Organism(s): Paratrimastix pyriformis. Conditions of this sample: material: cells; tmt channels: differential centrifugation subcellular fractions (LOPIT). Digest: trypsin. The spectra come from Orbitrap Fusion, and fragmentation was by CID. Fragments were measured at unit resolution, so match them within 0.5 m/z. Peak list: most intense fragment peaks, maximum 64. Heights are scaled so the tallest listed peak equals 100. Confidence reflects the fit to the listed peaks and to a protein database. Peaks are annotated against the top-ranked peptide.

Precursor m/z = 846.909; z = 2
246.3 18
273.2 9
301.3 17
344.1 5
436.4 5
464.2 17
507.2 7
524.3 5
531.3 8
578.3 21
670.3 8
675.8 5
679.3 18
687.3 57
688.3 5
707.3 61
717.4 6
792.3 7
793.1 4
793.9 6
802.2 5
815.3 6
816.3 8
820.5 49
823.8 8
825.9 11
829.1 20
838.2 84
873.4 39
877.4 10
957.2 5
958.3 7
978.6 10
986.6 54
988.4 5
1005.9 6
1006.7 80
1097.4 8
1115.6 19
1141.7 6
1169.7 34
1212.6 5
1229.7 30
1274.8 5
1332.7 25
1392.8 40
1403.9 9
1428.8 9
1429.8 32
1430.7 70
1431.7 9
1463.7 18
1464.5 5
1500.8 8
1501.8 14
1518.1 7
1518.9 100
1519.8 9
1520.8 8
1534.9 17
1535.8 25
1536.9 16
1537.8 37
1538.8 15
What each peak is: 273.2 a1 or y2-NH3, 301.3 b1, 344.1 y3-NH3, 436.4 a2, 464.2 b2, 507.2 y4-NH3, 524.3 y4, 578.3 b3, 670.3 y5-NH3, 679.3 a4, 687.3 y5, 688.3 y5 iso1, 707.3 b4, 816.3 y6, 820.5 b5, 838.2 prec-H2O++, 873.4 y7, 877.4 b6, 978.6 a7, 986.6 y8, 1006.7 b7, 1097.4 y9-H2O, 1115.6 y9, 1141.7 a8, 1169.7 b8, 1212.6 y10-NH3, 1229.7 y10, 1332.7 b9, 1392.8 y11, 1403.9 b10, 1500.8 b11-H2O, 1501.8 b11-NH3, 1518.9 b11, 1519.8 b11 iso1
Shortlist:
* (+229.16)-AYNEIGEYYADR (prob. 0.99)
Modifications: a TMT 6/10/11-plex tag on the N-terminus
Elemental formula: C73[13C]4H110N17[15N]O25
Calculated monoisotopic mass: 1691.7994 Da
Share of listed intensity explained: 69%
Cleavages seen: 11 of 11
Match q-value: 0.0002
Source protein: WD40 repeat protein (PAPYR_4165, A0ABQ8UMS2)
Protein's organism: Paratrimastix pyriformis
Observed mass: 1691.803 Da
Residues whose order the peaks leave open: none